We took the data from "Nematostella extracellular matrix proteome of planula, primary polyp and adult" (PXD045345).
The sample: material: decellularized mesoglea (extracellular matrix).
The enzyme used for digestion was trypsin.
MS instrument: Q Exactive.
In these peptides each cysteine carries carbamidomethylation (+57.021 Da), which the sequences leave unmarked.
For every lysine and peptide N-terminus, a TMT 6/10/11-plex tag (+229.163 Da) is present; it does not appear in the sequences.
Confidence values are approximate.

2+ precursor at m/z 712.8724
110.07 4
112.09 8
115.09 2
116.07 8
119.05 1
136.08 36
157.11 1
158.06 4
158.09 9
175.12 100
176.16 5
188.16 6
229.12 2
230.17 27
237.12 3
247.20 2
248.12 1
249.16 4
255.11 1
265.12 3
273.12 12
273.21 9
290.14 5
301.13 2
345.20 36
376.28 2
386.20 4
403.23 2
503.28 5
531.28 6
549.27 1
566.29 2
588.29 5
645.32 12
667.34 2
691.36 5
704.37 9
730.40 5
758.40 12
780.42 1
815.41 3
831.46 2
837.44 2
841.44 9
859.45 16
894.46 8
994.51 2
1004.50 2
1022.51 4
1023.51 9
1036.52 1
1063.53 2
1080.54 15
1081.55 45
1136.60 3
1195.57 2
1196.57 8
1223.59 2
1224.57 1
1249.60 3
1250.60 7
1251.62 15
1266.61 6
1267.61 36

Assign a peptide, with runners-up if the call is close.
DWGGLTYIDR
Estimated probability: 0.99
Not ruled out: none

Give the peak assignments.
y1 175.12
imm(Y) 136.08
b1 345.20
intact tag 230.17
b6 859.45
y9 1080.54
b4 645.32
b5 758.40
y2-NH3 273.12
y1-NH3 158.09
b6-H2O 841.44
y8 894.46
imm(R-NH3) 112.09
b2 531.28
y2 290.14
a2 503.28
b3 588.29
a5 730.40
b7 1022.51
y3-NH3 386.20
internal TY 265.12
internal TY-CO 237.12
b7-H2O 1004.50
y3 403.23
y5 667.34
y4 566.29
a6 831.46
internal ID 229.12
internal WGG 301.13
y7 837.44
a7 994.51
y4-NH3 549.27
y1-H2O 157.11
y6 780.42

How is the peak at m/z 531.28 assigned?
For m/z 531.28, the assignment is b2: the first 2 residues (DW), charge 1+.